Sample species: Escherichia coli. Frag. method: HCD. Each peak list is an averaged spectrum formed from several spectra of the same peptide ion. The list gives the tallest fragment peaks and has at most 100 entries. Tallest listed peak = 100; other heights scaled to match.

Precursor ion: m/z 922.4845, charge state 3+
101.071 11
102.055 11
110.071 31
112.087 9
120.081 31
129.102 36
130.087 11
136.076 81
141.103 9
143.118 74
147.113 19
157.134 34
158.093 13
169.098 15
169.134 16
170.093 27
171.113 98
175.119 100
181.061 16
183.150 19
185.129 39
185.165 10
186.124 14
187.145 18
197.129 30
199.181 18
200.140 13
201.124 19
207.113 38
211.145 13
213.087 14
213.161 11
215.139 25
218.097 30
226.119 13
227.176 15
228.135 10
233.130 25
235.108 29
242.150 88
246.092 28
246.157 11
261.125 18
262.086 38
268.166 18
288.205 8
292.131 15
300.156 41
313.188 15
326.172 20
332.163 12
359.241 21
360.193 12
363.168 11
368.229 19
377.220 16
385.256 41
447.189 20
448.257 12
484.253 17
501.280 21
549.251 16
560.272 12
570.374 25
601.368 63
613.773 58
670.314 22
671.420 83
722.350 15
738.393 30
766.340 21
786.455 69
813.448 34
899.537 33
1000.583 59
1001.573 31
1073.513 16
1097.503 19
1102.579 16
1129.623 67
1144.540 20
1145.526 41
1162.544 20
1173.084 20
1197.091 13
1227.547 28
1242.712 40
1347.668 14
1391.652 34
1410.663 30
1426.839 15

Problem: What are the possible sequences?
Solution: LADLM[+15.9949]EAHAEELALLETLDTGKPIR [0.99]

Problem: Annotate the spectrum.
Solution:
175.12 → y1 +R
288.21 → y2 +I
385.26 → y3 +P
570.37 → y5 +GK
671.42 → y6 +T
786.46 → y7 +D
899.54 → y8 +L
1000.58 → y9 +T
1129.62 → y10 +E
1242.71 → y11 +L
1426.84 → y13 +AL
185.13 → b2 +LA
300.16 → b3 +D
560.27 → b5 +LM[+15.9949]
1097.50 → b10
549.25 → b10++
613.77 → b11++ +E
670.31 → b12++ +L
1410.66 → b13 +A
158.09 → y1-NH3
368.23 → y3-NH3
1162.54 → b11-CH4SO
157.13 → a2
447.19 → ADLM[+15.9949] internal
102.06 → immonium E
110.07 → immonium H
112.09 → immonium R-NH3
1001.57 → y9 isotope

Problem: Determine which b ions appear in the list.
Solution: b2, b3, b5, b10, b11, b12 and b13.

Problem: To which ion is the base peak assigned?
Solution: At m/z 175.119: y1, corresponding to the last residue (R), charge 1+.

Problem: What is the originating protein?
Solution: NADP/NAD-dependent aldehyde dehydrogenase PuuC (puuC, P23883), residues 90 to 114.